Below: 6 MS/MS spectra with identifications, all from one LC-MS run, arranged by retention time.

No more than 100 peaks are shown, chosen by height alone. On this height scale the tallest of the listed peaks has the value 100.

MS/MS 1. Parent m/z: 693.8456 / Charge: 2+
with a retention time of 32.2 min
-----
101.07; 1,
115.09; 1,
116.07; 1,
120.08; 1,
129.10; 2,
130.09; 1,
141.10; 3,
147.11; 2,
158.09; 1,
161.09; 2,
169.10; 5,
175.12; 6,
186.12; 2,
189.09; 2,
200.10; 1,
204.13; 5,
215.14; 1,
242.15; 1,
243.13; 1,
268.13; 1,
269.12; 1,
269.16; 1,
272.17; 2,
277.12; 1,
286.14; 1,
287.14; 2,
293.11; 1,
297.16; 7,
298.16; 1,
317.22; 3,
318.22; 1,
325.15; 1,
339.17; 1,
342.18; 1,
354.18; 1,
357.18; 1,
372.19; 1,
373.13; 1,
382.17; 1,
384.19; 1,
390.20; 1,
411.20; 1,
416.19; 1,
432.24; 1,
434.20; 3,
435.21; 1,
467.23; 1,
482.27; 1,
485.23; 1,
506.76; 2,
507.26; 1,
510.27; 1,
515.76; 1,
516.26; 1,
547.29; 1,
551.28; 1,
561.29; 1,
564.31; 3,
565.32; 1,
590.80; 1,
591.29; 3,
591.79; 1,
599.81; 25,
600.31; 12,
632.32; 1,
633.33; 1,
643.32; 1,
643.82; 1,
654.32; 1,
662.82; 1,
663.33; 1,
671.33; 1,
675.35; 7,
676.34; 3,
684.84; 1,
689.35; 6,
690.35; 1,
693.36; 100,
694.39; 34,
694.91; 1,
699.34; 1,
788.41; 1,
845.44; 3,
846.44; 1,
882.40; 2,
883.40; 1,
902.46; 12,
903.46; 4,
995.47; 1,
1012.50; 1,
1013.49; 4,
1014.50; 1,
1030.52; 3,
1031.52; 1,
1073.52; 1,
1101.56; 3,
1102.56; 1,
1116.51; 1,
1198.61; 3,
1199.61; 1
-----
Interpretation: TSPAQGGVGAEDIGK, near certain, 99%
Fragment annotation: 101.07 immonium Q, 129.10 y1-H2O, 130.09 y1-NH3, 141.10 internal PA-CO, 147.11 y1, 161.09 a2, 169.10 internal PA, 186.12 y2-H2O, 189.09 b2, 200.10 internal AQ, 204.13 y2, 268.13 b3-H2O, 286.14 b3, 297.16 internal PAQ, 298.16 internal PAQ isotope, 317.22 y3, 318.22 y3 isotope, 339.17 b4-H2O, 342.18 internal QGGV, 354.18 internal PAQG, 357.18 b4, 373.13 internal GAED, 384.19 internal SPAQ, 411.20 internal PAQGG, 432.24 y4, 467.23 b5-H2O, 485.23 b5, 506.76 y11-H2O(2+), 507.26 y11-H2O(2+) isotope, 510.27 internal PAQGGV, 515.76 y11(2+), 516.26 y11(2+) isotope, 551.28 y12(2+), 561.29 y5, 590.80 y13-H2O(2+), 591.29 y13-NH3(2+), 591.79 y13-NH3(2+) isotope, 599.81 y13(2+), 600.31 y13(2+) isotope, 632.32 y6, 633.33 y6 isotope, 643.32 y14(2+), 643.82 y14(2+) isotope, 671.33 y7-H2O, 684.84 prec-H2O(2+), 689.35 y7, 690.35 y7 isotope, 788.41 y8, 845.44 y9, 846.44 y9 isotope, 902.46 y10, 903.46 y10 isotope, 1012.50 y11-H2O, 1013.49 y11-NH3, 1014.50 y11-NH3 isotope, 1030.52 y11, 1031.52 y11 isotope, 1101.56 y12, 1102.56 y12 isotope, 1198.61 y13, 1199.61 y13 isotope

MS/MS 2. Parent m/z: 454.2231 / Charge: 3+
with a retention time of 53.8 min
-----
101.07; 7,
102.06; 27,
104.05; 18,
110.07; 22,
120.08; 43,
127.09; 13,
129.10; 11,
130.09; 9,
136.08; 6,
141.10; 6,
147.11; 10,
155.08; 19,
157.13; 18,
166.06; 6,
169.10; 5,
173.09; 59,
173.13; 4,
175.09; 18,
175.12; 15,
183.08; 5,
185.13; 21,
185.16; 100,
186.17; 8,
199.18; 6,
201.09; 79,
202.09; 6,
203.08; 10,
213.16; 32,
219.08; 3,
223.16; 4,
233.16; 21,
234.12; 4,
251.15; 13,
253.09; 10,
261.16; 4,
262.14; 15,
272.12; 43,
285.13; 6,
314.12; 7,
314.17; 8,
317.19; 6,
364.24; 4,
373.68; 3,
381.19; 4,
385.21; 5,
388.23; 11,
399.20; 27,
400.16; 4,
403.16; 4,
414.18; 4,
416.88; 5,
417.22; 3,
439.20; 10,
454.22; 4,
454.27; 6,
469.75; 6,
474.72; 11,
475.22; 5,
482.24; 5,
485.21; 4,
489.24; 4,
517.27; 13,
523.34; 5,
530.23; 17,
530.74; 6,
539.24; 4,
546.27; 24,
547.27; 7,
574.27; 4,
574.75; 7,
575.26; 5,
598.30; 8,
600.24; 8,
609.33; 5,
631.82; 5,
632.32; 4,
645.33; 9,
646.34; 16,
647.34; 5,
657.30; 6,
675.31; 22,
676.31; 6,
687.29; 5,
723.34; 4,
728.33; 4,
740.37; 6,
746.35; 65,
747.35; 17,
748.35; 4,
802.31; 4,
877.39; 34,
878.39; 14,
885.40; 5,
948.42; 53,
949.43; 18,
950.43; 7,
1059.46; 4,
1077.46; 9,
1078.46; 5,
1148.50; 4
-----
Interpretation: VLAEAMAEFHDK, near certain, 99%
Fragment annotation: 102.06 immonium E, 104.05 immonium M, 110.07 immonium H, 120.08 immonium F, 129.10 y1-H2O, 130.09 y1-NH3, 147.11 y1, 157.13 internal LA-CO, 173.09 internal AE-CO, 175.09 internal AM-CO, 183.08 internal AE-H2O, 185.13 internal LA, 185.16 a2, 186.17 a2 isotope, 201.09 internal AE, 202.09 internal AE isotope, 203.08 internal AM, 213.16 b2, 253.09 internal HD, 262.14 y2, 272.12 internal AEA, 285.13 internal FH, 314.17 internal LAE, 373.68 y6(2+), 381.19 y3-H2O, 385.21 internal LAEA, 399.20 y3, 400.16 internal FHD, 403.16 internal AEAM, 414.18 internal EFH, 439.20 y7(2+), 454.22 prec(3+), 474.72 y8(2+), 475.22 y8(2+) isotope, 485.21 internal AEFH, 530.23 y9-H2O(2+), 530.74 y9-H2O(2+) isotope, 539.24 y9(2+), 546.27 y4, 547.27 y4 isotope, 574.75 y10(2+), 575.26 y10(2+) isotope, 657.30 y5-H2O, 675.31 y5, 676.31 y5 isotope, 728.33 y6-H2O, 746.35 y6, 747.35 y6 isotope, 748.35 y6 2nd isotope, 877.39 y7, 878.39 y7 isotope, 948.42 y8, 949.43 y8 isotope, 950.43 y8 2nd isotope, 1059.46 y9-H2O, 1077.46 y9, 1078.46 y9 isotope, 1148.50 y10

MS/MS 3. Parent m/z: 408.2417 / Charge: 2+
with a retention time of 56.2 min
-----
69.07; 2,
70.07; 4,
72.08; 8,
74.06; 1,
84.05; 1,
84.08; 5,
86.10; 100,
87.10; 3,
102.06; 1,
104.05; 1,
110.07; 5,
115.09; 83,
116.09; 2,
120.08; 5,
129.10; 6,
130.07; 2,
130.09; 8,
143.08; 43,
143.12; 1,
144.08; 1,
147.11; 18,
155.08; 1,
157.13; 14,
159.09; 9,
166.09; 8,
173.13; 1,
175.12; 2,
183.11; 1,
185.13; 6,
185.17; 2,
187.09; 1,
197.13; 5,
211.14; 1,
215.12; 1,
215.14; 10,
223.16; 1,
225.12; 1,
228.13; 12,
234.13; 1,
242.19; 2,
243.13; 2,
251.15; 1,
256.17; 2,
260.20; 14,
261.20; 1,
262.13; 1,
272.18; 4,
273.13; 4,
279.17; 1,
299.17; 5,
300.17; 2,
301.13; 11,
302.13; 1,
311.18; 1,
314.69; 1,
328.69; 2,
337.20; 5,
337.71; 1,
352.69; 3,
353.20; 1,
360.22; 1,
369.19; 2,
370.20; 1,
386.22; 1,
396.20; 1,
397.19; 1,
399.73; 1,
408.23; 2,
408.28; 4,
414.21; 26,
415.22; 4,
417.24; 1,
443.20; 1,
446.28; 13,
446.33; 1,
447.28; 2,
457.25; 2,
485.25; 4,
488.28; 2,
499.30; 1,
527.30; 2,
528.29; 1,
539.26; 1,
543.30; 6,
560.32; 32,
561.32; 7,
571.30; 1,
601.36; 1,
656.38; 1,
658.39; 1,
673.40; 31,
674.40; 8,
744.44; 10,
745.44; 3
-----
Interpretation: AAINWIK, near certain, 99%
Fragment annotation: 84.08 immonium K-NH3, 86.10 immonium L/I, 87.10 immonium L/I isotope, 115.09 a2, 116.09 a2 isotope, 129.10 y1-H2O, 130.09 y1-NH3, 143.08 b2, 144.08 b2 isotope, 147.11 y1, 157.13 internal AI-CO, 159.09 immonium W, 185.13 internal AI, 228.13 internal IN, 242.19 y2-H2O, 256.17 b3, 260.20 y2, 261.20 y2 isotope, 272.18 internal WI-CO, 273.13 internal NW-CO, 299.17 internal AIN, 300.17 internal WI, 301.13 internal NW, 302.13 internal NW isotope, 328.69 y5-NH3(2+), 337.20 y5(2+), 337.71 y5(2+) isotope, 399.73 prec-NH3(2+), 414.21 internal INW, 415.22 internal INW isotope, 446.28 y3, 447.28 y3 isotope, 485.25 internal AINW, 527.30 internal INWI, 539.26 b5-NH3, 543.30 y4-NH3, 560.32 y4, 561.32 y4 isotope, 656.38 y5-NH3, 673.40 y5, 674.40 y5 isotope, 744.44 y6, 745.44 y6 isotope

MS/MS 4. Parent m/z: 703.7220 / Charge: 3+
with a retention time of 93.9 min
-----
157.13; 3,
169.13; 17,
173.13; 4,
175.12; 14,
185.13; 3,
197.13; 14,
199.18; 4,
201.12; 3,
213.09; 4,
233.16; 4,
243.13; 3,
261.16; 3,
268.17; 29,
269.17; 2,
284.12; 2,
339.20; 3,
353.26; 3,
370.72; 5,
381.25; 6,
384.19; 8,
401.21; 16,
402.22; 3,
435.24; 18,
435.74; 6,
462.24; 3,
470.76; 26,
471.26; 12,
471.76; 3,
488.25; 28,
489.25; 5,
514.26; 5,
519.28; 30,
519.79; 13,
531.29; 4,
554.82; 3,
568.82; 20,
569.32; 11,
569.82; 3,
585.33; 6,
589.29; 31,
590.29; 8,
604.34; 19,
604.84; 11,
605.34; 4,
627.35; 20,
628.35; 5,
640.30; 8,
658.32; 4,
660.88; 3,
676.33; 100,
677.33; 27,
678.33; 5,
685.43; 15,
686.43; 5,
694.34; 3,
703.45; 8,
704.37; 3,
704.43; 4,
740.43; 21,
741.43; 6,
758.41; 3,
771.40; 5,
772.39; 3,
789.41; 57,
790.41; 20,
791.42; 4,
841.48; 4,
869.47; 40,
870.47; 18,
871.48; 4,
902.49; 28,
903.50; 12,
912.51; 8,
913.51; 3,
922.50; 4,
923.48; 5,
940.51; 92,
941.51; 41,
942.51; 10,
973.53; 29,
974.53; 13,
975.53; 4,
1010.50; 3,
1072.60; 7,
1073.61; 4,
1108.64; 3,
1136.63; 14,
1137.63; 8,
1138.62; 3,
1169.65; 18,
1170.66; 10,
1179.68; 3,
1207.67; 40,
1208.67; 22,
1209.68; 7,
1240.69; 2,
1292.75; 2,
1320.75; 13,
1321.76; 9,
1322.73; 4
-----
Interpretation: RVEELIEAPVALLSTSPER, near certain, 99%
Fragment annotation: 157.13 internal AL-CO, 169.13 internal PV-CO, 173.13 internal LS-CO, 175.12 y1, 185.13 internal AL, 197.13 internal PV, 201.12 internal LS, 243.13 internal EL, 268.17 internal APV, 269.17 internal APV isotope, 339.20 internal APVA, 370.72 b6(2+), 381.25 internal PVAL, 384.19 y3-NH3, 401.21 y3, 402.22 y3 isotope, 435.24 b7(2+), 435.74 b7(2+) isotope, 462.24 b8-NH3(2+), 470.76 b8(2+), 471.26 b8(2+) isotope, 471.76 b8(2+) 2nd isotope, 488.25 y4, 489.25 y4 isotope, 514.26 b4, 519.28 b9(2+), 519.79 b9(2+) isotope, 568.82 b10(2+), 569.32 b10(2+) isotope, 569.82 b10(2+) 2nd isotope, 585.33 y11(2+), 589.29 y5, 590.29 y5 isotope, 604.34 b11(2+), 604.84 b11(2+) isotope, 605.34 b11(2+) 2nd isotope, 627.35 b5, 628.35 b5 isotope, 658.32 y6-H2O, 660.88 b12(2+), 676.33 y6, 677.33 y6 isotope, 678.33 y6 2nd isotope, 740.43 b6, 741.43 b6 isotope, 771.40 y7-H2O, 789.41 y7, 790.41 y7 isotope, 791.42 y7 2nd isotope, 841.48 a7, 869.47 b7, 870.47 b7 isotope, 871.48 b7 2nd isotope, 902.49 y8, 903.50 y8 isotope, 912.51 a8, 913.51 a8 isotope, 922.50 b8-H2O, 923.48 b8-NH3, 940.51 b8, 941.51 b8 isotope, 942.51 b8 2nd isotope, 973.53 y9, 974.53 y9 isotope, 975.53 y9 2nd isotope, 1072.60 y10, 1073.61 y10 isotope, 1108.64 a10, 1136.63 b10, 1137.63 b10 isotope, 1169.65 y11, 1170.66 y11 isotope, 1179.68 a11, 1207.67 b11, 1208.67 b11 isotope, 1209.68 b11 2nd isotope, 1240.69 y12, 1292.75 a12, 1320.75 b12, 1321.76 b12 isotope

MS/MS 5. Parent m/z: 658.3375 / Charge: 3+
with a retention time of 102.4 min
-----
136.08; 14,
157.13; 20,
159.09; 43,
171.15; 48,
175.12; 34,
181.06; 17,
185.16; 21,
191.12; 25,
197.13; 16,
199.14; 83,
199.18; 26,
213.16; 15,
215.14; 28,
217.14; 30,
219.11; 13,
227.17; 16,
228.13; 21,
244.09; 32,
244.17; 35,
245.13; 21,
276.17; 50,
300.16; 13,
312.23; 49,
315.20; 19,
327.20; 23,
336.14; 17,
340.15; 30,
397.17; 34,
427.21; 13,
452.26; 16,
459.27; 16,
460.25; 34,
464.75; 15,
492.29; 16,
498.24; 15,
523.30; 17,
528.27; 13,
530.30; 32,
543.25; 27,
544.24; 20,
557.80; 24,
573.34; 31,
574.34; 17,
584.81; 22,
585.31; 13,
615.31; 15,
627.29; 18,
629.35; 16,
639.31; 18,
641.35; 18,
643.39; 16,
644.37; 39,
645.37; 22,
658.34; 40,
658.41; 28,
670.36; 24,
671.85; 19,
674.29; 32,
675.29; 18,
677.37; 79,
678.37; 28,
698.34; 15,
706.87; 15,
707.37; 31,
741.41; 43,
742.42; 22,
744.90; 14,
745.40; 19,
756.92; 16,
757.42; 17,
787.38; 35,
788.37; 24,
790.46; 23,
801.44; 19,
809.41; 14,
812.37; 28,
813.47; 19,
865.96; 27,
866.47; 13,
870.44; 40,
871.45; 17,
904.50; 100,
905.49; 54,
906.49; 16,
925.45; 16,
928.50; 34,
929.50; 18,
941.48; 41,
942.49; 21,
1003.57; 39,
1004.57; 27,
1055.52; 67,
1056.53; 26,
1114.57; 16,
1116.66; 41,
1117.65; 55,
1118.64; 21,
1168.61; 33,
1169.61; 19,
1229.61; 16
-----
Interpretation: QDLGFMILNAEAFAHAPK, near certain, 99%
Fragment annotation: 244.09 b2, 244.17 y2, 315.20 y3, 336.14 internal GFM, 340.15 b3-NH3, 397.17 b4-NH3, 427.21 y8-NH3(2+), 452.26 y4, 523.30 y5, 528.27 y10(2+), 543.25 b5-H2O, 544.24 b5-NH3, 584.81 y11(2+), 585.31 y11(2+) isotope, 641.35 y12(2+), 658.34 prec(3+), 670.36 y6, 674.29 b6-H2O, 675.29 b6-H2O isotope, 706.87 y13(2+), 741.41 y7, 742.42 y7 isotope, 787.38 b7-H2O, 870.44 y8, 871.45 y8 isotope, 941.48 y9, 942.49 y9 isotope, 1055.52 y10, 1056.53 y10 isotope, 1168.61 y11, 1169.61 y11 isotope
Likely interfering peptide: VVLVNIFAGINR [z=2] - 175.12 y1, 199.14 b2, 312.23 b3, 459.27 y4, 530.30 y5, 677.37 y6, 904.50 y8, 1003.57 y9

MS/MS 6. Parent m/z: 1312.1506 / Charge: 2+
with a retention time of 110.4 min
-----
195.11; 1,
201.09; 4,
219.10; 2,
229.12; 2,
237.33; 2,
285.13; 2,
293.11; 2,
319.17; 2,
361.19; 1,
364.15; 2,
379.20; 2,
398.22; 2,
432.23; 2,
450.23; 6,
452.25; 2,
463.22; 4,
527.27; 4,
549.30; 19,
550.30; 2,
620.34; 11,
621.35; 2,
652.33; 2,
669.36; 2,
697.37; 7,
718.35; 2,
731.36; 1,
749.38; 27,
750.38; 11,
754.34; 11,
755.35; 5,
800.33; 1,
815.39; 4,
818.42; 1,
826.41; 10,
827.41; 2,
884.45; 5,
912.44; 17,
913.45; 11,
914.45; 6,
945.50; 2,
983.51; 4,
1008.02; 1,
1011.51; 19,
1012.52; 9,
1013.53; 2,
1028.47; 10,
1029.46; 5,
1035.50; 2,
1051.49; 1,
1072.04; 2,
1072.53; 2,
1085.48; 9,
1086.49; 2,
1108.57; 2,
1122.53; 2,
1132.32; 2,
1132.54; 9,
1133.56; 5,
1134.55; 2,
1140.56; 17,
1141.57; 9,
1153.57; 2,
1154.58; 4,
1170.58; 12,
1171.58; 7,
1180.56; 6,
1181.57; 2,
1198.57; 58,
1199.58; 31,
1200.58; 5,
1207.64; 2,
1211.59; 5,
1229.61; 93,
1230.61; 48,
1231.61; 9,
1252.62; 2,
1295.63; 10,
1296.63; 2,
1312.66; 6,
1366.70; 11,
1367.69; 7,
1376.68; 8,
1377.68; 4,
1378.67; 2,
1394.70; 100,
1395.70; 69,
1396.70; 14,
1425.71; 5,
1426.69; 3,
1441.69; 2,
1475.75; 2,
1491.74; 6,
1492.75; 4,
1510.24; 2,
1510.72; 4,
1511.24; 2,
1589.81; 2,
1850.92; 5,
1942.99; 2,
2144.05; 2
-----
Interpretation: FHIEGLESDGLPVPPPSAVAEYVEA, near certain, 99%
Fragment annotation: 195.11 internal PP, 201.09 y2-H2O, 219.10 y2, 229.12 internal VE, 285.13 b2, 293.11 internal EY, 364.15 internal AEY, 379.20 internal PPPS, 398.22 b3, 450.23 internal PPPSA, 452.25 internal PPSAV, 463.22 y4-H2O, 527.27 b4, 549.30 internal PPPSAV, 550.30 internal PPPSAV isotope, 697.37 b6, 826.41 b7, 827.41 b7 isotope, 1028.47 b9, 1029.46 b9 isotope, 1035.50 y10, 1072.04 b21(2+), 1072.53 b21(2+) isotope, 1085.48 b10, 1086.49 b10 isotope, 1132.54 y11, 1153.57 b22(2+), 1170.58 a11, 1171.58 a11 isotope, 1180.56 b11-H2O, 1181.57 b11-H2O isotope, 1198.57 b11, 1199.58 b11 isotope, 1200.58 b11 2nd isotope, 1211.59 y12-H2O, 1229.61 y12, 1230.61 y12 isotope, 1231.61 y12 2nd isotope, 1295.63 b12, 1296.63 b12 isotope, 1366.70 a13, 1376.68 b13-H2O, 1377.68 b13-H2O isotope, 1378.67 b13-H2O 2nd isotope, 1394.70 b13, 1395.70 b13 isotope, 1396.70 b13 2nd isotope, 1425.71 y14, 1491.74 b14, 1492.75 b14 isotope, 1942.99 b19

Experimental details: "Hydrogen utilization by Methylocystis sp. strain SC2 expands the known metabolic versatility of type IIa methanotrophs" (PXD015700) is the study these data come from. Biological source: Methylocystis hydrogenophila. Sample details: strain: SC2; material: cells. Digestion of the proteins employed trypsin. MS/MS acquired on Q Exactive.